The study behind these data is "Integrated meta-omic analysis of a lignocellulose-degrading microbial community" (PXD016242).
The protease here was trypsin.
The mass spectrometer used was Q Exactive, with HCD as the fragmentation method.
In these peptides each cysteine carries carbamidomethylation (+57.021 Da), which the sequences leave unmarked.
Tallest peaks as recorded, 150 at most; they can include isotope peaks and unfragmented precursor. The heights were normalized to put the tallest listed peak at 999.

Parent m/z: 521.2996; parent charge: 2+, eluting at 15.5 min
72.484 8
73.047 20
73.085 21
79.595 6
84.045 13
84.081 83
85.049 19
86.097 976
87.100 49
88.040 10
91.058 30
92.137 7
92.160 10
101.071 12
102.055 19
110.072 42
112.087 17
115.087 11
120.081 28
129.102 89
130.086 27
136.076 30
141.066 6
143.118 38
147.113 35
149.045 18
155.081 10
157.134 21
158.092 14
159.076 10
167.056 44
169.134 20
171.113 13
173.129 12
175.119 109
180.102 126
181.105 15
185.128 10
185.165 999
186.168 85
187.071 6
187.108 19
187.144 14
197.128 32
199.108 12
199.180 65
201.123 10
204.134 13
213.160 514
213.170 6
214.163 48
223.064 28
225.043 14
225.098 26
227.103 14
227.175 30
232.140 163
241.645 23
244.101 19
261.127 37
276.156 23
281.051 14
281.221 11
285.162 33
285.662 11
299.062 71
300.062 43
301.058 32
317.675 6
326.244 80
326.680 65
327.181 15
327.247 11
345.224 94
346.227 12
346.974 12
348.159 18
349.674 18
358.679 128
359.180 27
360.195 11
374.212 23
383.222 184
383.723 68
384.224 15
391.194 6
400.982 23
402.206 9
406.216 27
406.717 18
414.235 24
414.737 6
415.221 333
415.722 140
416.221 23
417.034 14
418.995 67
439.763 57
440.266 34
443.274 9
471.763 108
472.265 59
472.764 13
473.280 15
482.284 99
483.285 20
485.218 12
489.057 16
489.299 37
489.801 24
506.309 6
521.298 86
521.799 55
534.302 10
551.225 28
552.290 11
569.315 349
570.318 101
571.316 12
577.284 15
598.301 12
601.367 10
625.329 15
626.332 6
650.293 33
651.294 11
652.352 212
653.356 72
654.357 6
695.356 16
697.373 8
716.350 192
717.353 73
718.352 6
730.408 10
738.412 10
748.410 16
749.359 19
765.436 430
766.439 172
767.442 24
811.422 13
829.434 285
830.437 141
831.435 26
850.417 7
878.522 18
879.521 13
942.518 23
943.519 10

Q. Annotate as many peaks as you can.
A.
* 185.165 = a2+
* 86.097 = imm L/I
* 213.160 = b2+
* 765.436 = y7-CH4SO+
* 569.315 = y5+
* 415.221 = y7++
* 829.434 = y7+
* 652.352 = y6-CH4SO+
* 716.350 = y6+
* 383.222 = y7-CH4SO++
* 766.439 = y7-CH4SO+ iso1
* 232.140 = y2+
* 830.437 = y7+ iso1
* 415.722 = y7++ iso1
* 358.679 = y6++
* 175.119 = y1+
* 471.763 = y8++
* 570.318 = y5+ iso1
* 482.284 = y4+
* 345.224 = y3+
* 521.298 = p++
* 186.168 = a2+ iso1
* 326.244 = b3+
* 717.353 = y6+ iso1
* 653.356 = y6-CH4SO+ iso1
* 383.723 = y7-CH4SO++ iso1
* 326.680 = y6-CH4SO++
* 199.180 = internal IL-CO
* 472.265 = y8++ iso1
* 439.763 = y8-CH4SO++
* 521.799 = p++ iso1
* 87.100 = imm L/I iso1
* 214.163 = b2+ iso1
* 110.072 = imm H
* 143.118 = internal LG-CO
* 261.127 = internal LM(ox)
* 489.299 = p-CH4SO++
* 440.266 = y8-CH4SO++ iso1
* 285.162 = y5++
* 227.175 = internal IL
* 359.180 = y6++ iso1
* 406.216 = y7-H2O++
* 831.435 = y7+ iso2
* 225.098 = internal SH
* 489.801 = p-CH4SO++ iso1
* 767.442 = y7-CH4SO+ iso2
* 241.645 = y4++
* 276.156 = y5-H2O++
* 374.212 = internal ILM(ox)
* 942.518 = y8+
* 416.221 = y7++ iso2
* 483.285 = y4+ iso1
* 878.522 = y8-CH4SO+
* 348.159 = internal LM(ox)S
* 406.717 = y7-H2O++ iso1
* 349.674 = y6-H2O++
* 112.087 = imm R-NH3
* 327.181 = y6-CH4SO++ iso1
* 473.280 = b4+
* 384.224 = y7-CH4SO++ iso2
* 158.092 = y1-NH3+
* 811.422 = y7-H2O+
* 879.521 = y8-CH4SO+ iso1
* 171.113 = internal LG
* 472.764 = y8++ iso2
* 571.316 = y5+ iso2
* 346.227 = y3+ iso1
* 485.218 = internal LM(ox)SH
* 552.290 = y5-NH3+
* 285.662 = y5++ iso1
* 327.247 = b3+ iso1
* 943.519 = y8+ iso1
* 697.373 = b6+
* 654.357 = y6-CH4SO+ iso2
* 718.352 = y6+ iso2

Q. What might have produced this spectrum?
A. VILM(ox)SHLGR
Assignment confidence: 99%

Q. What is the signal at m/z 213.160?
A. The ion b2+ gives the peak at m/z 213.160; it corresponds to the first 2 residues (VI), charge 1+.